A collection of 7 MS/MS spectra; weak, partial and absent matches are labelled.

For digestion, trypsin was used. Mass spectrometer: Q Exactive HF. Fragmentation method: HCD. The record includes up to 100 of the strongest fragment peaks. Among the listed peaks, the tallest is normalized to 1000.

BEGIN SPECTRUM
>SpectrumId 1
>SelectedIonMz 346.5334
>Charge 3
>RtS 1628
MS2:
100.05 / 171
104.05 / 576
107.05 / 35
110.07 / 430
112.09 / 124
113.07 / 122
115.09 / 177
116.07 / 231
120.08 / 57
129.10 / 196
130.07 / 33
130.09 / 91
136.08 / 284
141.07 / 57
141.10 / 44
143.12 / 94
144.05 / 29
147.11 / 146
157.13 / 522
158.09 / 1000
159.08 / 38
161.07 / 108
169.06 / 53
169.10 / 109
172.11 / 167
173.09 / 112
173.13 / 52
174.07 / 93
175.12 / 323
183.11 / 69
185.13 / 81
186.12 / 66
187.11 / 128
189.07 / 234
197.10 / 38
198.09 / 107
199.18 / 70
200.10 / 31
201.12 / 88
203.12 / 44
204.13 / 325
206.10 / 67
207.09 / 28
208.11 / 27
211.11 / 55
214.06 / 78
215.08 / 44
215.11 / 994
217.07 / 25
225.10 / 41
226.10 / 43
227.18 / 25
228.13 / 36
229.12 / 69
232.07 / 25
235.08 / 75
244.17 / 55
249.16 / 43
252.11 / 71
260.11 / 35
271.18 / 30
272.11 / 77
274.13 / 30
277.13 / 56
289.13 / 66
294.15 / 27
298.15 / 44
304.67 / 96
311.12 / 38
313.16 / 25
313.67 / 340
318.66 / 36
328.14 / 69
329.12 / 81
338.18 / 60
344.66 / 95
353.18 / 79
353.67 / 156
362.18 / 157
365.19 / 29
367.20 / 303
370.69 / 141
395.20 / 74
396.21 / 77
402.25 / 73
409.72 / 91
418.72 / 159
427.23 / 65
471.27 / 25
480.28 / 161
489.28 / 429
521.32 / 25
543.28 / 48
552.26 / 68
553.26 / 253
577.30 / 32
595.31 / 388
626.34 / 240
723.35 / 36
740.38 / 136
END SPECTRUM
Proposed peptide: ALLNHSNLR
Match confidence: very high, 99%
Not ruled out: -
Marked peaks:
mz,ion
110.07,imm H
112.09,imm R-NH3
157.13,a2
158.09,y1-NH3
175.12,y1
185.13,b2
271.18,y2-NH3
304.67,y5-H2O(2+)
313.67,y5(2+)
362.18,y6-NH3(2+)
365.19,int(LNH)
370.69,y6(2+)
402.25,y3
418.72,y7-NH3(2+)
427.23,y7(2+)
471.27,y4-H2O
489.28,y4
626.34,y5
723.35,y6-NH3
740.38,y6

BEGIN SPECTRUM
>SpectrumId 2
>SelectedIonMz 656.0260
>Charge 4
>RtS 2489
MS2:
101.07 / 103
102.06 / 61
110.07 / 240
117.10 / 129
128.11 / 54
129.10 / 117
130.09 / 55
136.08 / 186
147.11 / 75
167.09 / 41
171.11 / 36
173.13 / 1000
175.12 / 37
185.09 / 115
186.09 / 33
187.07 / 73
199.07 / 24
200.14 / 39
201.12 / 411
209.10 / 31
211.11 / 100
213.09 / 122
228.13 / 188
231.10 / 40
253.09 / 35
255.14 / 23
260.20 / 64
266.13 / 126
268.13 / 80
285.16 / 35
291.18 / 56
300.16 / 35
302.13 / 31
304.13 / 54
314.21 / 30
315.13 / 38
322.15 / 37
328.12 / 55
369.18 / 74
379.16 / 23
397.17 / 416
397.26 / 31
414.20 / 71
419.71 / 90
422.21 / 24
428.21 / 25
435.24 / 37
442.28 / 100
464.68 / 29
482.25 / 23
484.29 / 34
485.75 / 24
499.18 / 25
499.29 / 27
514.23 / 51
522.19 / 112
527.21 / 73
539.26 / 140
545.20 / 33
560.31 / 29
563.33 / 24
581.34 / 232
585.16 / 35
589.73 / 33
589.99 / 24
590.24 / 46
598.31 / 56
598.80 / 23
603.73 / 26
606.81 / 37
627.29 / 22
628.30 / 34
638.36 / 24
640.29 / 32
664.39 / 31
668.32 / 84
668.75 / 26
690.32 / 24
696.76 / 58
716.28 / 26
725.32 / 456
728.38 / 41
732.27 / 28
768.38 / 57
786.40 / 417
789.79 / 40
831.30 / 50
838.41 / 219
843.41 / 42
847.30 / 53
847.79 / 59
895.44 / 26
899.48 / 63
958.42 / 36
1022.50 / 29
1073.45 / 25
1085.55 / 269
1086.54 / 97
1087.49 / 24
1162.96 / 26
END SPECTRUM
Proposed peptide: TVPDN(deam)GNYEHDYEGADDM(ox)PSHIK
Match confidence: low, 60%
Not ruled out: TVPDNGNYEHDYEGADDM(ox)PSHIK isolated at M+1 (very low, 20%); TVPDNGN(deam)YEHDYEGADDM(ox)PSHIK (very low, 10%)
The extra dalton could be deamidation or an isotope peak.
Marked peaks, assuming the first:
mz,ion
102.06,imm E
110.07,imm H
129.10,y1-H2O
130.09,y1-NH3
136.08,imm Y
147.11,y1
173.13,a2
201.12,b2
260.20,y2
291.18,y5(2+)
322.15,int(PSH)
328.12,int(PDN(deam))
397.26,y3
422.21,y7(2+)
435.24,int(PSHI)
484.29,y4
499.18,int(PDN(deam)GN)
545.20,int(YEHD)
563.33,y5-H2O
581.34,y5
728.38,y6
843.41,y7
958.42,y8
1022.50,y10-CH4SO

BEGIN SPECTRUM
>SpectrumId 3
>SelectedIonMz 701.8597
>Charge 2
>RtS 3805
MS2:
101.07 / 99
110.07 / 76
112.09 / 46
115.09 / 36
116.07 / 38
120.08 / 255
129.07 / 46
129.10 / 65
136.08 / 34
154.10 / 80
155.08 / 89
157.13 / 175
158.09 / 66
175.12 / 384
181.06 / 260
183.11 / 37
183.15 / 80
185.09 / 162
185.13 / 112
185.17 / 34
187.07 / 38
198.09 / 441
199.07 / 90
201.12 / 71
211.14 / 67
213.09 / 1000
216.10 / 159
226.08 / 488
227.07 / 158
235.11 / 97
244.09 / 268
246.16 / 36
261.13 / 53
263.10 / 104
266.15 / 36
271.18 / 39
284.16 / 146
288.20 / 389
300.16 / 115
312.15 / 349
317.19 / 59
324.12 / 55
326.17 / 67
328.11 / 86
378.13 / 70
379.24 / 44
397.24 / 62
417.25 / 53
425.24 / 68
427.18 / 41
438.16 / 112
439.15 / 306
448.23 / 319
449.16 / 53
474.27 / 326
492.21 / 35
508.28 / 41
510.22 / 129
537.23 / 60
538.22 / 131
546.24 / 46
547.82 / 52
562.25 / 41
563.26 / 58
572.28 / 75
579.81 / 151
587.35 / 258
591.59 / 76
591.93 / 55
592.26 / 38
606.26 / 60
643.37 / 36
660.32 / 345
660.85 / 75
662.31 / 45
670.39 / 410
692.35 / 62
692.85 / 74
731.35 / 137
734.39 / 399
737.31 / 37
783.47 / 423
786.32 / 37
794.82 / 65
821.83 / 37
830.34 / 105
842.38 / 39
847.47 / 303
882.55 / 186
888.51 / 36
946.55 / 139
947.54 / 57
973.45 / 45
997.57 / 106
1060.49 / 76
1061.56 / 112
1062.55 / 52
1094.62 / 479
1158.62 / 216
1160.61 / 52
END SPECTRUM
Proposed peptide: QDPDVIM(ox)IGEIR isolated at M+1
Match confidence: very high, 99%
Not ruled out: -
Marked peaks:
mz,ion
101.07,a1
112.09,imm R-NH3
158.09,y1-NH3
175.12,y1
216.10,a2
226.08,b2-H2O
227.07,b2-NH3
244.09,b2
271.18,y2-NH3
288.20,y2
300.16,int(IGE)
312.15,int(PDV)
324.12,b3-NH3
328.11,int(DPD)
417.25,y3
425.24,int(PDVI)
427.18,int(DPDV)
438.16,b4-H2O
439.15,b4-NH3
474.27,y4
537.23,b5-H2O
538.22,b5-NH3
547.82,y10-CH4SO(2+)
572.28,int(PDVIM(ox))
579.81,y10(2+)
587.35,y5
670.39,y6-CH4SO
692.35,parent-H2O(2+)
692.85,parent-H2O(2+) isotope
734.39,y6
783.47,y7-CH4SO
847.47,y7
882.55,y8-CH4SO
946.55,y8
997.57,y9-CH4SO
1061.56,y9
1094.62,y10-CH4SO
1158.62,y10

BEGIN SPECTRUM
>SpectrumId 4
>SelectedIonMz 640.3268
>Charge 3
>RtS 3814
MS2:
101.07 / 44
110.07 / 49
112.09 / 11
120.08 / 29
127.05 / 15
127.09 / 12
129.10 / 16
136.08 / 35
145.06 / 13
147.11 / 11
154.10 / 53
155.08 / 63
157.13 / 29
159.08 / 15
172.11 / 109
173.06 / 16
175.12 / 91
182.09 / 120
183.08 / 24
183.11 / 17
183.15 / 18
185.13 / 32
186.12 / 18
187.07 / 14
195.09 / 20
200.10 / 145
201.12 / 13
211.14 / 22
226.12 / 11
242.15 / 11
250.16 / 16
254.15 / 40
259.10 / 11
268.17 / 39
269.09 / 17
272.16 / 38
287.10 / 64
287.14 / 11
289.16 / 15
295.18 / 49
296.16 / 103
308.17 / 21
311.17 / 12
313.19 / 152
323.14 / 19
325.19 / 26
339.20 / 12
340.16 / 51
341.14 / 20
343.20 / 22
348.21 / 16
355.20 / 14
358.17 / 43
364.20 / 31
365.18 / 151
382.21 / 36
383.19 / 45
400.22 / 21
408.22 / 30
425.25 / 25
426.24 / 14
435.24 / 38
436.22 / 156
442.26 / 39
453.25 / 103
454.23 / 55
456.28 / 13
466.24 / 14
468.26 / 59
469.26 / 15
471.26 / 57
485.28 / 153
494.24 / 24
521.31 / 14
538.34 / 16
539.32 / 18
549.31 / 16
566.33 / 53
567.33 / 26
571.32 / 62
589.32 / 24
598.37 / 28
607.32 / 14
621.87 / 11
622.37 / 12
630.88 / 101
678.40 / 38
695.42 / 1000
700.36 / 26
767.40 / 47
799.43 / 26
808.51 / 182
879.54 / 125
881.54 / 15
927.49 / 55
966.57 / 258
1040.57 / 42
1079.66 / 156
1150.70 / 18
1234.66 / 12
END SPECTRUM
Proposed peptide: N(deam)GNVGEIGHIQVEPLGER
Match confidence: high, 85%
Not ruled out: another sequence or form (very low, 15%)
Marked peaks:
mz,ion
101.07,imm Q
110.07,imm H
112.09,imm R-NH3
145.06,a2
173.06,b2
175.12,y1
259.10,a3
269.09,b3-H2O
287.10,b3
287.14,y2-NH3
400.22,y7(2+)
571.32,y5
589.32,y10(2+)
700.36,y6
767.40,y14(2+)
799.43,y7
927.49,y8
1040.57,y9
1234.66,y11

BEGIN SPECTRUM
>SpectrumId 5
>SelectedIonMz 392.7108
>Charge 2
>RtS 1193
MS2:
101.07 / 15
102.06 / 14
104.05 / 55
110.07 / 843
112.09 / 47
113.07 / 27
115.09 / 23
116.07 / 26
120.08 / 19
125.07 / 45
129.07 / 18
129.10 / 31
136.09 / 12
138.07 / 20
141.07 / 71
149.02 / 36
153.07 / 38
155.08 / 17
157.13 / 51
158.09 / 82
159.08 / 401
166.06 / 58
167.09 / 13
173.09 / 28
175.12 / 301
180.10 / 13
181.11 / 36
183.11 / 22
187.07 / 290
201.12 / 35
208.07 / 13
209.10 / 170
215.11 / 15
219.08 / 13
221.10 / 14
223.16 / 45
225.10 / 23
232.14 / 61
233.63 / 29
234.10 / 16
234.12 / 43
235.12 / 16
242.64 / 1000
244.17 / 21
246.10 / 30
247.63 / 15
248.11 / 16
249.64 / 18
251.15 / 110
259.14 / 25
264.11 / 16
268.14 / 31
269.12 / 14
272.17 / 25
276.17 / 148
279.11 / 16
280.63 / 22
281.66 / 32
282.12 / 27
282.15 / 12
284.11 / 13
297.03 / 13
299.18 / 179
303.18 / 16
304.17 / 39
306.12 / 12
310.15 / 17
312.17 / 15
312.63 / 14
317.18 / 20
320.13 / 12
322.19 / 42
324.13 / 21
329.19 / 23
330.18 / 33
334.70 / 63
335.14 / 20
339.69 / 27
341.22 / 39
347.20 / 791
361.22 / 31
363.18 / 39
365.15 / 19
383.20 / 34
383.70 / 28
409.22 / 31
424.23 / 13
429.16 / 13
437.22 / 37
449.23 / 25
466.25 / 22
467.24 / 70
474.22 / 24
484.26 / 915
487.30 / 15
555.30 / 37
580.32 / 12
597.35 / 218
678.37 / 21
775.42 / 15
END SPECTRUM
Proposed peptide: ELGHATR isolated at M+1
Match confidence: low, 60%
Not ruled out: another sequence or form (low, 40%)
Marked peaks:
mz,ion
102.06,a1
110.07,imm H
112.09,imm R-NH3
155.08,int(AT-H2O)
158.09,y1-NH3
173.09,int(AT)
175.12,y1
181.11,int(HA-CO)
209.10,int(HA)
233.63,y4-H2O(2+)
234.12,y4-NH3(2+)
242.64,y4(2+)
259.14,y2-NH3
276.17,y2
329.19,y3-H2O
330.18,y3-NH3
347.20,y3
383.20,parent-H2O(2+)
383.70,parent-NH3(2+)
409.22,a4
437.22,b4
466.25,y4-H2O
467.24,y4-NH3
484.26,y4

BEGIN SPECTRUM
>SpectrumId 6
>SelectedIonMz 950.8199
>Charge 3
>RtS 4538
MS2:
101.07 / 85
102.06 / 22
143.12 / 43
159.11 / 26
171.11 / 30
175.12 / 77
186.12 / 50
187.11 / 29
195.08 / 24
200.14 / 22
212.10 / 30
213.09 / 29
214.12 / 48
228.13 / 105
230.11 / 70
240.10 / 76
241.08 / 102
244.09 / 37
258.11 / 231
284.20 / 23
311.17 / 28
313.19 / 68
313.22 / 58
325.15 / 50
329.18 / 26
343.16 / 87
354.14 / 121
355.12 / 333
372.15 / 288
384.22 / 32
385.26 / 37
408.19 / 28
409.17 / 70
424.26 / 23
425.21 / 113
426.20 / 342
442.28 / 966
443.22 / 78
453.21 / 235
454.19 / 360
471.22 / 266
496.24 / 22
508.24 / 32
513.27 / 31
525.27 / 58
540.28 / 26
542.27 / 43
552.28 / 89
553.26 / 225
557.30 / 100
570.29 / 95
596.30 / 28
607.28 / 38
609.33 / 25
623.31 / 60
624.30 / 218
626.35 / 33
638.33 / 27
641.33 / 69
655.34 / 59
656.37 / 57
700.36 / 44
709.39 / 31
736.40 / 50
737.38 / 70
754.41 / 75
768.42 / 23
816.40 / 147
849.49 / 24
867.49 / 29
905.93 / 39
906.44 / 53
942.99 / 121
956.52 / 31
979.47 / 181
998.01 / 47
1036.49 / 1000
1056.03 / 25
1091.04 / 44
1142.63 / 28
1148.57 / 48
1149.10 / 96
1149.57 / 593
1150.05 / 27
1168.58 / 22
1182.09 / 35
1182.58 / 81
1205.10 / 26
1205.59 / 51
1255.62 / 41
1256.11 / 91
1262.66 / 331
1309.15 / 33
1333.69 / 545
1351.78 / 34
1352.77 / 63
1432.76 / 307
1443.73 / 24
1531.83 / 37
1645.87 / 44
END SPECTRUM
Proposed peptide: IGGITLDADLAPGEYRPLTEEEIASVV, carrying a sodium ion in place of a proton (+21.982 Da) at an undetermined site
Match confidence: low, 40%
Not ruled out: another sequence or form (low, 60%)
Marked peaks:
mz,ion
102.06,imm E
143.12,a2
171.11,b2
200.14,a3
228.13,b3
424.26,b5-H2O
905.93,y16(2+)
906.44,y16(2+) isotope
998.01,y18(2+)
1091.04,y20(2+)
1148.57,y21(2+)
1182.09,b22(2+)
1205.10,y22(2+)
1205.59,y22(2+) isotope
1255.62,y23(2+)
1309.15,b25-NH3(2+)

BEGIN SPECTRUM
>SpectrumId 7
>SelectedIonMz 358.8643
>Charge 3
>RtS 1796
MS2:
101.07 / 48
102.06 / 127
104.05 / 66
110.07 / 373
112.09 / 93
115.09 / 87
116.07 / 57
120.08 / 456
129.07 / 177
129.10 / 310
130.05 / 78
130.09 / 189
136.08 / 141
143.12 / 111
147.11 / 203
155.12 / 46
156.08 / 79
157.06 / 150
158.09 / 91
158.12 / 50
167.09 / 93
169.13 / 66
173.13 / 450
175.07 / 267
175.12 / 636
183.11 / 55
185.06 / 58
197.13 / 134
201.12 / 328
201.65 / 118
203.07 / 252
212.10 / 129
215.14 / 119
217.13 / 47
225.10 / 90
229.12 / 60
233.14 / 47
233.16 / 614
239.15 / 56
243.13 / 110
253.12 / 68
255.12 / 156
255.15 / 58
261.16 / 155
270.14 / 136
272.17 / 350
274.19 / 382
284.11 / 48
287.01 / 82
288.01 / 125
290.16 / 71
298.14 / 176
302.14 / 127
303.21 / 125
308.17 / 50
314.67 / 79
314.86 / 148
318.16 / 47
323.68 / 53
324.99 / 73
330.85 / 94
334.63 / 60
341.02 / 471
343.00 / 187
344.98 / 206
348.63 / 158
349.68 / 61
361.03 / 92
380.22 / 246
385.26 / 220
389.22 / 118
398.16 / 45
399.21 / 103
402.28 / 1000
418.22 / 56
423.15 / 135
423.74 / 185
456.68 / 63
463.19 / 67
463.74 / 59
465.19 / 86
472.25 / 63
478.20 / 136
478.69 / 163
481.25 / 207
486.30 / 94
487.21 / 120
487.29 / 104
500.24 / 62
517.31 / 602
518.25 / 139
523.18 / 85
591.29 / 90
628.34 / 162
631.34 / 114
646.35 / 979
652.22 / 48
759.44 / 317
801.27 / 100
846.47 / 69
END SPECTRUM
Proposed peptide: LN(deam)SLEDVRK
Match confidence: very high, 99%
Not ruled out: -
Marked peaks:
mz,ion
102.06,imm E
112.09,imm R-NH3
129.10,y1-H2O
130.09,y1-NH3
147.11,y1
201.12,a2
201.65,y3(2+)
229.12,b2
298.14,b3-H2O
303.21,y2
314.67,y5-H2O(2+)
323.68,y5(2+)
380.22,y6(2+)
385.26,y3-NH3
402.28,y3
423.74,y7(2+)
472.25,y8-H2O(2+)
481.25,y8(2+)
517.31,y4
628.34,y5-H2O
646.35,y5
759.44,y6
846.47,y7